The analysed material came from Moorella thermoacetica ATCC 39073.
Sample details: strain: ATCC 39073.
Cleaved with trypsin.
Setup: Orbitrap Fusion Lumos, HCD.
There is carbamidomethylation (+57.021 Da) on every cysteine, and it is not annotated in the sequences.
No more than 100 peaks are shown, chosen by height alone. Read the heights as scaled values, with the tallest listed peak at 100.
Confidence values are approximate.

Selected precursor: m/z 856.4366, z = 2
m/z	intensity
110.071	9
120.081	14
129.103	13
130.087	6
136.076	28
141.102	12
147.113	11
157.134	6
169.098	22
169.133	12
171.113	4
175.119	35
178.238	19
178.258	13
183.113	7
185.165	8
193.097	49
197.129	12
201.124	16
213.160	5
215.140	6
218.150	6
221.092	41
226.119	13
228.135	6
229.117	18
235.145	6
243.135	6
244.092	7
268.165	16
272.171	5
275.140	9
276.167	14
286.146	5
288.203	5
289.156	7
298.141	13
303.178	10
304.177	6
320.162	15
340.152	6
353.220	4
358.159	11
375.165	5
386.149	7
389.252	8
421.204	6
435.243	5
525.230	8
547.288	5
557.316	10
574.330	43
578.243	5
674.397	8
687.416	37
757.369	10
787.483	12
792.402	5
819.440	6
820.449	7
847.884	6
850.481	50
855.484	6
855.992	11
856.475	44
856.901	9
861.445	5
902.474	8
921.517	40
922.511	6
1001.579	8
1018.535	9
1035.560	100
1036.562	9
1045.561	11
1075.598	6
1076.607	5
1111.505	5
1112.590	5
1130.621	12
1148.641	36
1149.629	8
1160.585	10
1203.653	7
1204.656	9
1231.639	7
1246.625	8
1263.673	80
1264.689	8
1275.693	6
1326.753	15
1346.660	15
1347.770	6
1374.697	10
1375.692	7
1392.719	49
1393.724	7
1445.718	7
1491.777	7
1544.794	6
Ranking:
1. GYVEDLNAYLGQTLR (0.99)
PTMs: none | Molecular formula: C76H118N20O25 | Calculated monoisotopic mass: 1710.8577 Da | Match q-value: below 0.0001 | Neutral mass: 1710.859 Da
Interpreted peaks: immonium Y 136.076; internal LG 171.113; y1 175.119; a2 193.097; internal TL-18 197.129; internal VE-28 201.124; internal TL 215.140; b2 221.092; internal LN 228.135; internal VE 229.117; y2 288.203; b3 320.162; internal EDL-18 340.152; internal EDL 358.159; y3 389.252; y5 574.330; y6 687.416; y7 850.481; y8 921.517; y9-17 1018.535; y9 1035.560; y9 isotope 1036.562; y10 1148.641; y11 1263.673; y12-18 1374.697; y12-18 isotope 1375.692; y12 1392.719; y12 isotope 1393.724; y13 1491.777